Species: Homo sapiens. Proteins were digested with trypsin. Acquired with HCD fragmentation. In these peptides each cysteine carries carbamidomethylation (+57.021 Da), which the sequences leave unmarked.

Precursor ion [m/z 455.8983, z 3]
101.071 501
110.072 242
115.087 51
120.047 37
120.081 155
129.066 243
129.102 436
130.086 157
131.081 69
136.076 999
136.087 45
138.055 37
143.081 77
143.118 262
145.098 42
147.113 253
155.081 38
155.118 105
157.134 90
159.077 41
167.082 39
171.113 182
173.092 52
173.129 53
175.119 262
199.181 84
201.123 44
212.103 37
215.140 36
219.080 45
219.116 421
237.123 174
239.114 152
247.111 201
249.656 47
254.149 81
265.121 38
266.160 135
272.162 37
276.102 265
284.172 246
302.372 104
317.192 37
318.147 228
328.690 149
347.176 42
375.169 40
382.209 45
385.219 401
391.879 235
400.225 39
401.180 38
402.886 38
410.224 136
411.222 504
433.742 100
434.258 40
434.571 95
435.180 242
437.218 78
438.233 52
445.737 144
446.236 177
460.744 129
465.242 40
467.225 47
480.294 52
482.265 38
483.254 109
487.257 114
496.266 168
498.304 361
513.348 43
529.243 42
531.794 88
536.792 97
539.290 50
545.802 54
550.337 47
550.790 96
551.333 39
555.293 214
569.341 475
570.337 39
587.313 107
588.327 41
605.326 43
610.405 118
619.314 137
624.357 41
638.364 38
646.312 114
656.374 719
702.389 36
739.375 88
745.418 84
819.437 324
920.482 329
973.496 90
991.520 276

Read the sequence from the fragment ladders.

Neutral precursor mass: 1364.673 Da, from m/z 455.8983 at charge 3+.

y series, reading in from the C-terminus, initial value water plus a proton (19.018):
y1 147.113: +128.095 = K
y2 284.172: +137.059 = H
y3 385.219: +101.047 = T
y4 498.304: +113.085 = L/I
y5 569.341: +71.037 = A
y6 656.374: +87.033 = S
y7 819.437: +163.063 = Y
y8 920.482: +101.045 = T
y9 991.520: +71.038 = A
Gap between the last y ion and the whole peptide (MH+): 374.16 = residues not identified by this step

Reading from the N-terminal end, the b series starts at a proton (1.007):
b ion 129.066: +128.059 = a mass that would fit Q, or A + G
b ion 276.102: +147.036 = M(+15.99)
b ion 375.169: +99.067 = V

Together the steps give <128.059>M[+15.9949]VATYSALTHK, with each open stretch written as its mass. Read L as L or I.

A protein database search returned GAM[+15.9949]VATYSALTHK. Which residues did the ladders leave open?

GA weighs 128.059, for the gap of 128.059.
Calculated mass 1364.676 Da; observed 1364.673 Da.

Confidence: 99%
What each peak is: 147.113 (y1); 284.172 (y2); 385.219 (y3); 498.304 (y4); 249.656 (y4++); 569.341 (y5); 656.374 (y6); 328.690 (y6++); 819.437 (y7); 410.224 (y7++); 920.482 (y8); 460.744 (y8++); 991.520 (y9); 496.266 (y9++); 545.802 (y10++); 619.314 (y11++); 129.066 (b2); 276.102 (b3); 375.169 (b4); 129.102 (y1-H2O); 130.086 (y1-NH3); 266.160 (y2-H2O); 480.294 (y4-H2O); 551.333 (y5-H2O); 638.364 (y6-H2O); 487.257 (y9-H2O++); 536.792 (y10-H2O++); 587.313 (y11-CH4SO++); 212.103 (b3-CH4SO); 382.209 (b5-CH4SO); 483.254 (b6-CH4SO); 529.243 (b6-H2O); 101.071 (a2); 347.176 (a4); 131.081 (internal SA-CO); 143.118 (internal VA-CO); 145.098 (internal AT-CO); 155.081 (internal AT-H2O); 159.077 (internal SA); 171.113 (internal VA); 173.092 (internal AT); 215.140 (internal LT); 219.080 (internal AM[+15.9949]); 219.116 (internal M[+15.9949]V-CO); 239.114 (internal TH); 247.111 (internal M[+15.9949]V); 254.149 (internal VAT-H2O); 272.162 (internal VAT); 318.147 (internal AM[+15.9949]V); 110.072 (Imm-H); 136.076 (Imm-Y)